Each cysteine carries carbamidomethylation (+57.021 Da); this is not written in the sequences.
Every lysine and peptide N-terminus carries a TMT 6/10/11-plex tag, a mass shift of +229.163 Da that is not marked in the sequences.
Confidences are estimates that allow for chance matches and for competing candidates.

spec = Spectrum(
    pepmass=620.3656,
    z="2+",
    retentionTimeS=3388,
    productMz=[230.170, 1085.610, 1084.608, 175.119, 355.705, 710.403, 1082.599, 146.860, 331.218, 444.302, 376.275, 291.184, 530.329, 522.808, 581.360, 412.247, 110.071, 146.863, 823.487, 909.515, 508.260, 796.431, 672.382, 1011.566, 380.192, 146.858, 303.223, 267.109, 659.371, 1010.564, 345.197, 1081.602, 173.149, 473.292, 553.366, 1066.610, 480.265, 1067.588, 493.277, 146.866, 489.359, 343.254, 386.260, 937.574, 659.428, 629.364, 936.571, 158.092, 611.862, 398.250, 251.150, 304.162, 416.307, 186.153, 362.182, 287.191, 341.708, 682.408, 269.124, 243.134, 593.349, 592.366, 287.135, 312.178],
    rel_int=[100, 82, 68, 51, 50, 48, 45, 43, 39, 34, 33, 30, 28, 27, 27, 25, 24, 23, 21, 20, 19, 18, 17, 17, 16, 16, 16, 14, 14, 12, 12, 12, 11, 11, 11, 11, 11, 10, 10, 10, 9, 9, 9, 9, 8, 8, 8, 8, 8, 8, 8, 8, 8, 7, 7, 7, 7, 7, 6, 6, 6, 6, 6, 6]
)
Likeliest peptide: TLHELLER [99%]
Modified residues: only the fixed ones
Molecular formula: C52[13C]4H95N14[15N]O16
Mass error: -1.6 ppm
Explained intensity: 48%
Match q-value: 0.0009
Precursor neutral mass: 1238.717 Da
Order not shown by the fragments: none
Ions assigned:
m/z 175.119: y1
m/z 304.162: y2
m/z 530.329: y4
m/z 659.371: y5
m/z 796.431: y6
m/z 909.515: y7
m/z 331.218: b1
m/z 444.302: b2
m/z 581.360: b3
m/z 710.403: b4
m/z 355.705: b4++
m/z 823.487: b5
m/z 412.247: b5++
m/z 936.571: b6
m/z 158.092: y1-NH3
m/z 287.135: y2-NH3
m/z 303.223: a1
m/z 416.307: a2
m/z 553.366: a3
m/z 682.408: a4
m/z 362.182: internal-LHE-H2O
m/z 380.192: internal-LHE
m/z 493.277: internal-LHEL
m/z 110.071: H immonium
m/z 230.170: tag ion
m/z 937.574: b6 isotope

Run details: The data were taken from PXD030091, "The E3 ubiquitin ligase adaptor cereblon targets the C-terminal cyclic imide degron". The study covers Homo sapiens and Bos taurus. Experimental condition: strain: MM.1S; material: cells. The proteins underwent trypsin digestion. Peptides were fragmented with HCD and the spectra were recorded on Orbitrap Fusion Lumos.